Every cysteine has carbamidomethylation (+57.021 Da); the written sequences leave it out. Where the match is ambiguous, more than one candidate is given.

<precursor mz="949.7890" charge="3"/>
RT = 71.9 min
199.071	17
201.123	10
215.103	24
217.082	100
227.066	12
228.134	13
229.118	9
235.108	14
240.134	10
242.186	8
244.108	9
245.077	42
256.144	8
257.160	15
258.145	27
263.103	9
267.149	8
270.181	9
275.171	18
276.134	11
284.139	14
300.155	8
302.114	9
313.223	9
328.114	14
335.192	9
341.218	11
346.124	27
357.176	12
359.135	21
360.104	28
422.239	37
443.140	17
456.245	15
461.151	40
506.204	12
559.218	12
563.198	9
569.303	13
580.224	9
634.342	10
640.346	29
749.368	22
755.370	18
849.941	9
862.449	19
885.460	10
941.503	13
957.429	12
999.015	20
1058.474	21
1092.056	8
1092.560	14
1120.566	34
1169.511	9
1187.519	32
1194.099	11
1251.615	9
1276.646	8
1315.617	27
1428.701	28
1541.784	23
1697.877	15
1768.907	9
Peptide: TDEDFGWDLAGVILKETSDDAFFQK
Est. probability: 0.99
PTMs: none
Formula: C129H187N29O44
Calculated mass: 2846.3287 Da
Mass error: +5.8 ppm
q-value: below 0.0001
Taxon: Aliivibrio salmonicida
Labelled peaks: 275.171 is y2 | 422.239 is y3 | 569.303 is y4 | 640.346 is y5 | 755.370 is y6 | 957.429 is y8 | 1058.474 is y9 | 1187.519 is y10 | 1315.617 is y11 | 1428.701 is y12 | 1541.784 is y13 | 1697.877 is y15 | 1768.907 is y16 | 941.503 is y17++ | 999.015 is y18++ | 1092.056 is y19++ | 1120.566 is y20++ | 1194.099 is y21++ | 1251.615 is y22++ | 217.082 is b2 | 346.124 is b3 | 461.151 is b4 | 257.160 is y2-H2O | 258.145 is y2-NH3 | 1169.511 is y10-H2O | 199.071 is b2-H2O | 328.114 is b3-H2O | 443.140 is b4-H2O | 201.123 is DL-CO internal | 227.066 is DE-H2O internal | 228.134 is AGV internal | 229.118 is DL internal | 235.108 is DF-CO internal | 242.186 is LK internal | 244.108 is GW internal | 245.077 is DE internal | 263.103 is DF internal | 270.181 is GVI internal | 276.134 is FQ internal | 300.155 is DLA internal | 302.114 is WD internal | 341.218 is LAGV internal | 357.176 is DLAG internal | 359.135 is GWD internal | 360.104 is DED internal | 506.204 is DFGW internal | 1092.560 is y19++ isotope

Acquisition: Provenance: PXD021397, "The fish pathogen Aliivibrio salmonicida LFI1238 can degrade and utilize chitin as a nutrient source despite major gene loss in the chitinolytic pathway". The biological material was derived from Aliivibrio salmonicida LFI1238. Sample conditions: strain: LFI1238; medium: minimal medium with 1% beta-chitin as sole carbon source; time: mid-exponential phase. The protein sample was treated with trypsin for digestion. Acquisition: HCD on Q Exactive.